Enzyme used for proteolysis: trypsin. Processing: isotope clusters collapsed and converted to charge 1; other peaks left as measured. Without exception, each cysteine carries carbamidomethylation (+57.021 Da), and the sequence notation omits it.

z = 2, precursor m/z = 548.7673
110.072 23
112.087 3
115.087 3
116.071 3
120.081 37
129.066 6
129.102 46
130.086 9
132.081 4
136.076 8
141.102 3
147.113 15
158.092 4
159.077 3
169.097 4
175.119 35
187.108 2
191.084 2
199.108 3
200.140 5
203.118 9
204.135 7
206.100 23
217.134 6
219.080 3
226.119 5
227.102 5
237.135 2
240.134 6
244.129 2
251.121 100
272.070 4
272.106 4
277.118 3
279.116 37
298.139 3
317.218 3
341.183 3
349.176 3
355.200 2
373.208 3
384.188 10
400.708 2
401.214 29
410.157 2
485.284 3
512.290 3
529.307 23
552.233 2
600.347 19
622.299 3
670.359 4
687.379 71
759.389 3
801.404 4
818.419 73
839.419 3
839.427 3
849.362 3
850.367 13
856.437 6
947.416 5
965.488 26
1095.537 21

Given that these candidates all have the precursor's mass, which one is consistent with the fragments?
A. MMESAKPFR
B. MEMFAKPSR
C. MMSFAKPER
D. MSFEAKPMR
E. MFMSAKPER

Selected: E, MFMSAKPER.

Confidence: 99%
Annotation: a2 (251.121), y7 (818.419), y6 (687.379), immonium F (120.081), b2 (279.116), y1 (175.119), y3 (401.214), y8 (965.488), y4 (529.307), y5 (600.347), y3-NH3 (384.188), int AK (200.140), int PE (227.102), y1-NH3 (158.092), y6-NH3 (670.359), int PE-CO (199.108), int SA (159.077), int MS (219.080), immonium R-NH3 (112.087), int MS-CO (191.084), b3 (410.157), int KPE (355.200), y7-H2O^2 (400.708)